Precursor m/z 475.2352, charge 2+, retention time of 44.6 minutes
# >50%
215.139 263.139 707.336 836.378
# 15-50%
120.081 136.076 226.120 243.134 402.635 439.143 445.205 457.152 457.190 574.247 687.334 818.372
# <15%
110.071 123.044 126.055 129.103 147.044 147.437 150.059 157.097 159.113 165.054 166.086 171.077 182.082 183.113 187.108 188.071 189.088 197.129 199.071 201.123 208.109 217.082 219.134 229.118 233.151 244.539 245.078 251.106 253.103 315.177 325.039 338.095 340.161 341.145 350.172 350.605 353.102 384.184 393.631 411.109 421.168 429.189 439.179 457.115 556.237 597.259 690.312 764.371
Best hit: LEDKNSPF [0.98]
PTMs: none; Chemical formula: C42H64N10O15; Monoisotopic mass: 948.4553 Da; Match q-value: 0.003; Organism: Homo sapiens; Residues whose order the peaks leave open: D3-N5
Identified fragments:
120.081  immonium F
166.086  y1
215.139  a2
217.082  ED-CO internal
243.134  b2
245.078  ED internal
263.139  y2
350.172  y3
384.184  b7-NH3²⁺
445.205  DKNS internal
687.334  b6
690.312  y6-NH3
707.336  y6
818.372  y7-H2O
836.378  y7

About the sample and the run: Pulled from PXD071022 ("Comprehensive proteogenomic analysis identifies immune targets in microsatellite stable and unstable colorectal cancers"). Sample species: Homo sapiens. The sample: material: primary tumor tissue (large intestine); clinical group: colorectal adenocarcinoma; extract: HLA class I peptides (W6/32 immunoprecipitation). Note that the peptides were measured with no protease digestion. Source instrument: Orbitrap Ascend.